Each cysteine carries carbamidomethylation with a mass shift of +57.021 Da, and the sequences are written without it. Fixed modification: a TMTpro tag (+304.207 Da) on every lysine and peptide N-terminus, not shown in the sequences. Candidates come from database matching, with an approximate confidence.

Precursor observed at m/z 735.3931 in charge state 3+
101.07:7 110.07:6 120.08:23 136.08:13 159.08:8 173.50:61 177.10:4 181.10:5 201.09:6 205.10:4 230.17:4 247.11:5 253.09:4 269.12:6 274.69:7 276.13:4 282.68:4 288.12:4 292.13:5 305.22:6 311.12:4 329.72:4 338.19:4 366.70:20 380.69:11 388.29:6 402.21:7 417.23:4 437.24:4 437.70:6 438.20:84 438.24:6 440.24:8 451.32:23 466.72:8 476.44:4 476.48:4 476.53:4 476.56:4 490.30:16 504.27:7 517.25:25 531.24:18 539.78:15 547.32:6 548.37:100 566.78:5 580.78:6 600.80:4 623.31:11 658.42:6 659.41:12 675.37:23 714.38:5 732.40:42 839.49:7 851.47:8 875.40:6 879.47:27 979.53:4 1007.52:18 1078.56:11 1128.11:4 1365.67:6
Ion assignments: 101.07 [immonium Q], 120.08 [immonium F], 136.08 [immonium Y], 159.08 [int(AS)], 177.10 [int(GF-CO)], 201.09 [int(AE)], 205.10 [int(GF)], 274.69 [y2++], 276.13 [int(FQ)], 288.12 [int(SAE)], 292.13 [int(YQ)], 305.22 [tag ion], 451.32 [y1], 490.30 [b2], 547.32 [b3], 548.37 [y2], 658.42 [y3-H2O], 659.41 [y3-NH3], 675.37 [b4], 732.40 [b5], 839.49 [y4], 851.47 [a6], 879.47 [b6], 979.53 [a7], 1007.52 [b7], 1078.56 [b8], 1365.67 [b11]
Best candidate: GQGQGFQASAEYQPK - 0.99
Chemical formula: C85[13C]14H152N22[15N]4O30 | Matched intensity: 51% | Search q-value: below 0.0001 | Source protein: Pleckstrin homology domain-containing family G member 3 (Plekhg3, Q4VAC9) | Position in protein: 1297-1311 | Organism: Mus musculus | Measured neutral mass: 2203.157 Da | Order taken from the database: G1-Q2, S9-E11, Y12-Q13

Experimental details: Organism: Mus musculus. The proteins were cleaved with trypsin. Fragment spectra were generated by HCD and measured on Orbitrap Fusion.